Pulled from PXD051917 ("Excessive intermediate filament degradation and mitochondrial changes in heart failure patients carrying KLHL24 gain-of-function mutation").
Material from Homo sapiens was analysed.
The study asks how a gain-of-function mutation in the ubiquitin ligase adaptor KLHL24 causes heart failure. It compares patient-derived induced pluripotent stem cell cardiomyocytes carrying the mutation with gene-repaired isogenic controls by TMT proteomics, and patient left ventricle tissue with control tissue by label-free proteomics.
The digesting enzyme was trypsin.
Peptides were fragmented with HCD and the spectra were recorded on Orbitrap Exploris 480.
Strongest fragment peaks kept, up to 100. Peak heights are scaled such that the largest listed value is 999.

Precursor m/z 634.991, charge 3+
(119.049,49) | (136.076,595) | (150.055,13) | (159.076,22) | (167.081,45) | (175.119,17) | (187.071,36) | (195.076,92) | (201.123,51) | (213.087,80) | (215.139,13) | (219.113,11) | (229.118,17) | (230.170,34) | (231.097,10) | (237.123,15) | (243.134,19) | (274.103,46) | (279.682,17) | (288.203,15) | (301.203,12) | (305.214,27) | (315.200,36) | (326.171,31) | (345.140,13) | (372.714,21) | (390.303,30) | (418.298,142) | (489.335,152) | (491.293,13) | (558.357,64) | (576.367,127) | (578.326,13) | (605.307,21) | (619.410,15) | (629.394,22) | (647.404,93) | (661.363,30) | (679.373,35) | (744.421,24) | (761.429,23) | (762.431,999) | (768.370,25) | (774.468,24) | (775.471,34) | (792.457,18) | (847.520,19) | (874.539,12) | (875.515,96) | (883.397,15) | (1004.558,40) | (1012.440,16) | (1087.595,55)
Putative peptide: [TMTpro]-WSTLVEDYGMELR
Match confidence: almost certain, 99%
Alternative assignments: none in contention
Modified residues: a TMTpro tag on the N-terminus; Calculated monoisotopic mass: 1901.9518 Da; Matched intensity: 24%; Bond coverage: 10 of 12; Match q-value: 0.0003; Protein: 26S proteasome non-ATPase regulatory subunit 12 (PSMD12, O00232); Residues: 317-329; Species: Homo sapiens; Observed mass: 1901.951 Da; Order not shown by the fragments: G9-E11
Assigned peaks: Imm-Y = 136.076, y1+ = 175.119, y2+ = 288.203, cleaved tag = 305.214, b1+ = 491.293, b2+ = 578.326, y5+ = 605.307, b3-H2O+ = 661.363, b3+ = 679.373, y6+ = 768.370, b4+ = 792.457, y7+ = 883.397, y8+ = 1012.440